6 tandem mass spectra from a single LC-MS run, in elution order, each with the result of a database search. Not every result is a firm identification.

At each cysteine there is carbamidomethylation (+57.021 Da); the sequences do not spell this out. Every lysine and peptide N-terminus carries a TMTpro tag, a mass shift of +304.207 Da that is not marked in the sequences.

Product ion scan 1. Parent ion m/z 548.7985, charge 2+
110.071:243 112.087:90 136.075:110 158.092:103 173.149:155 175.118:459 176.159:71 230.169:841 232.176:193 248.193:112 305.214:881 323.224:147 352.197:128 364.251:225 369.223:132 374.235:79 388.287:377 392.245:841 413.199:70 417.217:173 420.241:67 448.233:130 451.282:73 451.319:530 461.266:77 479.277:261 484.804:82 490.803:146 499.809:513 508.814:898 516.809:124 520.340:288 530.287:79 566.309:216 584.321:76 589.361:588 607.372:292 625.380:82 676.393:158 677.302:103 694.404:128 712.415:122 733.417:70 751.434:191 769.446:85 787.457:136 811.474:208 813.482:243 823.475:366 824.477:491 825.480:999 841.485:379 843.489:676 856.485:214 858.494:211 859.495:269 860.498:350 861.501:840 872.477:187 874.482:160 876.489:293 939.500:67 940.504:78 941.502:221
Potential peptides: unidentified

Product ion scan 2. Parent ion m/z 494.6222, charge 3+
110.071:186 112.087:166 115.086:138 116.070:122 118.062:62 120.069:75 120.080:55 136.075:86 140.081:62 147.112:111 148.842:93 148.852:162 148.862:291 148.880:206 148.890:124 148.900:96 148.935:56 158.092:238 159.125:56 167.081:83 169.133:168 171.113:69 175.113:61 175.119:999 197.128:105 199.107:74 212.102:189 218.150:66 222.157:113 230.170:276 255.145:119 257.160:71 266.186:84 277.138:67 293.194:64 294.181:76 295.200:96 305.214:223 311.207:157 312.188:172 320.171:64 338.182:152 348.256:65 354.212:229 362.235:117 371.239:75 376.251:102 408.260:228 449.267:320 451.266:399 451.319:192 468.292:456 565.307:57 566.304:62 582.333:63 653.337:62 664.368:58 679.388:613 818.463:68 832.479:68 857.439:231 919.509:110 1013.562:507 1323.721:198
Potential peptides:
1. GSPTRPNPPVR: confident, 98%
Matched peaks: 175.119 -> y1 | 371.239 -> y3 | 468.292 -> y4 | 582.333 -> y5 | 679.388 -> y6 | 362.235 -> b1 | 449.267 -> b2 | 158.092 -> y1-NH3 | 257.160 -> y2-NH3 | 354.212 -> y3-NH3 | 451.266 -> y4-NH3 | 565.307 -> y5-NH3 | 818.463 -> y7-NH3 | 919.509 -> y8-NH3 | 294.181 -> PPV internal | 566.304 -> PTRPN internal | 112.087 -> Imm-R-NH3 | 305.214 -> intact tag

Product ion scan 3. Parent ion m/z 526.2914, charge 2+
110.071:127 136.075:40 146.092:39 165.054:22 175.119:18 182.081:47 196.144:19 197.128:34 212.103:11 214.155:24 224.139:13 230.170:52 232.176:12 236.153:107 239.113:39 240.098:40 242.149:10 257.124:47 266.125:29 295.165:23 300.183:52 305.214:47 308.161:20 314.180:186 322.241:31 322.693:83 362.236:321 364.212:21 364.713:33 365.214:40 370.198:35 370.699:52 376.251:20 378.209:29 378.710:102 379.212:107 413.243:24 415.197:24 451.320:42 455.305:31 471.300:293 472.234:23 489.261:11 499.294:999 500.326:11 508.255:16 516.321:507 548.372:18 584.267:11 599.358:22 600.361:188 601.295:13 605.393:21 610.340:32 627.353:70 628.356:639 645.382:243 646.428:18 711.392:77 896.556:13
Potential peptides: no reliable match

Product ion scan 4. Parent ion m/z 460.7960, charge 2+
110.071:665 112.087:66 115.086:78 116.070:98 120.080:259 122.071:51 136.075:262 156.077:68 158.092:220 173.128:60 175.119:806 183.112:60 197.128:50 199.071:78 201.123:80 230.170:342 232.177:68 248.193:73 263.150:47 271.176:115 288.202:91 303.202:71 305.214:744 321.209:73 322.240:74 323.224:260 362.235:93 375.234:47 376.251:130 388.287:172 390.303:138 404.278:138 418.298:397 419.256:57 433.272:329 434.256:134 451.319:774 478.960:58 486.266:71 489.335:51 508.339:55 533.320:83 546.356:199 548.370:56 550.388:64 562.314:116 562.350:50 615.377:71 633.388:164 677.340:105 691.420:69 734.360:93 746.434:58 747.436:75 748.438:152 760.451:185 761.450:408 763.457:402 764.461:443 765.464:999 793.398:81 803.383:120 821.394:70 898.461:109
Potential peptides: no peptide assigned

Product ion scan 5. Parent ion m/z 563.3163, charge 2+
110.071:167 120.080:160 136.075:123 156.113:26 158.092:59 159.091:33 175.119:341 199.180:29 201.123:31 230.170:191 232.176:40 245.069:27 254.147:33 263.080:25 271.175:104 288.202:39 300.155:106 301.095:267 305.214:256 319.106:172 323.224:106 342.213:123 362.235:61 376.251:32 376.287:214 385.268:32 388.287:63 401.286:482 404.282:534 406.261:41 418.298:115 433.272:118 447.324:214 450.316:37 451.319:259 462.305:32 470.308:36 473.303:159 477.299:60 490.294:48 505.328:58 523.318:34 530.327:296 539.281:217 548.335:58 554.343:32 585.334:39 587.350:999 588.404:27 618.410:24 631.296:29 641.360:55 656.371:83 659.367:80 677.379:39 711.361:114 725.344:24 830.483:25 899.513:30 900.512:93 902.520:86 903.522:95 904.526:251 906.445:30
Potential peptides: no reliable match

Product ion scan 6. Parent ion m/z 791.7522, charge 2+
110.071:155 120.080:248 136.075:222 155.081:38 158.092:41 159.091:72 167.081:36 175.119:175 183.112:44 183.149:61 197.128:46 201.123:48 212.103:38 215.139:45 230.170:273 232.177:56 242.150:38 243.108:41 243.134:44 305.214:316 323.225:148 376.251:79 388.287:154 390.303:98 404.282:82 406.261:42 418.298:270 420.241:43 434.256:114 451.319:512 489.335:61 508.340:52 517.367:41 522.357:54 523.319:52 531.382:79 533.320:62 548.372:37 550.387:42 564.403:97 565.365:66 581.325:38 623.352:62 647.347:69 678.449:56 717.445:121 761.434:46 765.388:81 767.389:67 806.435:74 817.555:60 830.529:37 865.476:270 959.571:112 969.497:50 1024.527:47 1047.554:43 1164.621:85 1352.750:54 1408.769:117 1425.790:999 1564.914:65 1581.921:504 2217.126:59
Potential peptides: unassigned

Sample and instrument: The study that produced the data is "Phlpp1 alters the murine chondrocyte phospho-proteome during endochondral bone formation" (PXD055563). Sample species: Mus musculus. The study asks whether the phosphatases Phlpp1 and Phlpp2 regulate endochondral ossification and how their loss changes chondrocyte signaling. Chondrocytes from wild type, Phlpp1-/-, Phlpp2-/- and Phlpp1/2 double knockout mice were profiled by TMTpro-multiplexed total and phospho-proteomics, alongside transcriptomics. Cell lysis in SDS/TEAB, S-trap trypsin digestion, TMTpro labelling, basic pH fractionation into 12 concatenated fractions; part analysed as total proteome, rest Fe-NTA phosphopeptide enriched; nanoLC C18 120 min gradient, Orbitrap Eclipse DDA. Recorded for this sample: material: chondrocytes; extract: total protein (unenriched); fraction: 09. Protein cleavage by trypsin.